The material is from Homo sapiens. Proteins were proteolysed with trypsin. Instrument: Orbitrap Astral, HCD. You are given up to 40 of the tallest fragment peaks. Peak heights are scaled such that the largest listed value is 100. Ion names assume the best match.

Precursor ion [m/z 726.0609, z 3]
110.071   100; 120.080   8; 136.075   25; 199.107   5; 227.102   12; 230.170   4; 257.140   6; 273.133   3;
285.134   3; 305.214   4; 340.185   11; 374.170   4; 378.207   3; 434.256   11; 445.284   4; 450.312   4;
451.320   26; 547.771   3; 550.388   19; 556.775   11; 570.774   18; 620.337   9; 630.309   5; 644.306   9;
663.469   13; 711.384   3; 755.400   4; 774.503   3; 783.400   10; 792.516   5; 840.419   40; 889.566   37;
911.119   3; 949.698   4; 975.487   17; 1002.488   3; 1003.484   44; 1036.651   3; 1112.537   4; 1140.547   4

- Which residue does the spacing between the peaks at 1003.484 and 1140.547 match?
  The gap comes to 137.063. The residue that fits is histidine (H), residue mass 137.059.

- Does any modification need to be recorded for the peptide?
  Yep: a TMTpro tag on the N-terminus and a TMTpro tag on K12.

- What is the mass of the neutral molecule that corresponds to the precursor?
  It comes to 2175.161 Da, via (m/z − 1.00728) × 3.

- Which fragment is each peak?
  451.320 = y1 +K[TMTpro] | 550.388 = y2 +V | 663.469 = y3 +L | 792.516 = y4 +E | 889.566 = y5 +P | 445.284 = y5²⁺ | 434.256 = b1 +[TMTpro]-E | 620.337 = b2 +W | 783.400 = b3 +Y | 840.419 = b4 +G | 1003.484 = b5 +Y | 1140.547 = b6 +H | 570.774 = b6²⁺ | 644.306 = b7²⁺ +F | 774.503 = y4-H2O | 755.400 = a3 | 975.487 = a5 | 199.107 = int(PE-CO) | 227.102 = int(PE) | 257.140 = int(HF-CO) | 285.134 = int(HF) | 340.185 = int(PEL) | 374.170 = int(FPE) | 110.071 = immonium H | 120.080 = immonium F | 136.075 = immonium Y | 305.214 = tag ion

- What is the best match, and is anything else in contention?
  {"[TMTpro]-EWYGYHFPELVK[TMTpro]": "99%"}

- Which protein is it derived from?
  Nucleolar protein 56 (NOP56, O00567), residues 191 to 202.